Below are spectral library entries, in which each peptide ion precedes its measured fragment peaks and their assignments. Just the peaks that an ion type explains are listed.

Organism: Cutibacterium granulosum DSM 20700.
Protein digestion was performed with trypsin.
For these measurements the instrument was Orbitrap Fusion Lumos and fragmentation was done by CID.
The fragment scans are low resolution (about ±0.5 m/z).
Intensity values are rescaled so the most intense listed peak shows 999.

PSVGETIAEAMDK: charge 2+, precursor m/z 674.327
262.1: 89 y2
266.1: 217 b3-18
284.1: 157 b3
341.1: 116 b4
393.2: 138 y3
452.3: 96 b5-18
464.3: 568 y4
465.1: 91 y4 isotope
470.2: 169 b5
553.2: 171 b6-18
593.2: 300 y5
656.4: 149 a7
664.4: 774 y6
684.4: 77 b7
777.4: 290 y7
860.4: 85 y8-18
866.5: 189 b9-18
878.5: 649 y8
879.4: 227 y8 isotope
884.5: 144 b9
955.5: 146 b10
1007.5: 205 y9
1064.5: 999 y10
1065.6: 431 y10 isotope
1086.4: 118 b11
1163.6: 683 y11
1164.7: 229 y11 isotope
1201.5: 151 b12
1250.7: 279 y12
Match probability: 99%